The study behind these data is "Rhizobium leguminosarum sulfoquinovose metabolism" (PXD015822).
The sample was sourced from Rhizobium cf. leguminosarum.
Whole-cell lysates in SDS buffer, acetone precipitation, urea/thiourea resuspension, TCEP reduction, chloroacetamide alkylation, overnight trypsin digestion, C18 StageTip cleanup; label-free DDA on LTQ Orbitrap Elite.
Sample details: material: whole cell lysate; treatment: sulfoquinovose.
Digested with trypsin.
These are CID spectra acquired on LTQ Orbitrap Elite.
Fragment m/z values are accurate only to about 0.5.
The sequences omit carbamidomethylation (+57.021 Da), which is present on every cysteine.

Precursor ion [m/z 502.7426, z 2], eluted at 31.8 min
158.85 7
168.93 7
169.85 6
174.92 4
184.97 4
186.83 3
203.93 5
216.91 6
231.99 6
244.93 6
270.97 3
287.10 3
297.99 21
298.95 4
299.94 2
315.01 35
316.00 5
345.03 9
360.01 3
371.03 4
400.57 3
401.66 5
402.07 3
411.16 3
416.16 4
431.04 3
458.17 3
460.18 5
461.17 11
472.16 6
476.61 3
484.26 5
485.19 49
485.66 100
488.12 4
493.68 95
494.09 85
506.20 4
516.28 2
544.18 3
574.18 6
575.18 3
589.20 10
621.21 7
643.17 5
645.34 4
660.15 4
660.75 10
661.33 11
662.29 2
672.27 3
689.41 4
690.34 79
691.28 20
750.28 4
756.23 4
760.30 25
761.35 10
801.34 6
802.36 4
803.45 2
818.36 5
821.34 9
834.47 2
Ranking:
* WQTEDLGR | confident, 99%
PTMs: none
Formula: C43H65N13O15
Calculated mass: 1003.4723 Da
Mass error: -1.7 ppm
Explained intensity: 40%
Cleavages seen: 7 of 7
Observed mass: 1003.471 Da
Order taken from the database: none
Ion assignments: 174.92 = y1, 231.99 = y2, 287.10 = a2, 297.99 = b2-17, 315.01 = b2, 345.03 = y3, 416.16 = b3, 460.18 = y4, 493.68 = precursor-18^2+, 589.20 = y5, 643.17 = b5-17, 660.15 = b5, 672.27 = y6-18, 690.34 = y6, 691.28 = y6 13C, 756.23 = b6-17, 818.36 = y7